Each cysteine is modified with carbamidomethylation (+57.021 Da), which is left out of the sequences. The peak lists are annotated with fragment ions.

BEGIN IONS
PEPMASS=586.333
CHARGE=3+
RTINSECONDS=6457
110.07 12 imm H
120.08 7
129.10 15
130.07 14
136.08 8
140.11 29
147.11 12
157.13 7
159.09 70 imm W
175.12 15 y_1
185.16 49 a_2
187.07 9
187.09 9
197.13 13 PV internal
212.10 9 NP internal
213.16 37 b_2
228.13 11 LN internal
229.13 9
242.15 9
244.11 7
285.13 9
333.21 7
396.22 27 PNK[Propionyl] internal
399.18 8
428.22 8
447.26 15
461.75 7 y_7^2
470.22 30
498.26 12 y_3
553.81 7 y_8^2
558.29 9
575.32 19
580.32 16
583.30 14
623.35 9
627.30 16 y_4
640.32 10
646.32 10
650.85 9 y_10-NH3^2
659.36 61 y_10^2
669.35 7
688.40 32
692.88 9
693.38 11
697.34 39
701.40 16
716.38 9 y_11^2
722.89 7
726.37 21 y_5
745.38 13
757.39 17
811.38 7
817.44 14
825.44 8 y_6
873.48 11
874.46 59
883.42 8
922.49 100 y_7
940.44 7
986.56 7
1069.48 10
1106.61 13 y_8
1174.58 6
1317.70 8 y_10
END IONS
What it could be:
- IVLNPNK[Propionyl]PVVEWHR | fairly high
PTMs: propionylation on K7
Chemical formula: C82H129N23O20
Calculated monoisotopic mass: 1755.9784 Da
Bond coverage: 10 of 13
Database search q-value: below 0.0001
Protein: ADP-dependent glucokinase (ADPGK, Q9BRR6)
Protein positions: 444-457
Species: Homo sapiens
Neutral mass: 1755.977 Da

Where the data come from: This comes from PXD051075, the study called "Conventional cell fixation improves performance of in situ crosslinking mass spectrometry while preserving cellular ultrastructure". Species in the dataset: Escherichia coli and Homo sapiens. Recorded for this sample: strain: A549; material: cells; treatment: no fixation; dose: 1 mM labeling reagent; time: 30 min labeling; medium: Ham's F-12K with 10% FBS. Digest: trypsin. For these measurements the instrument was Orbitrap Eclipse and fragmentation was done by HCD.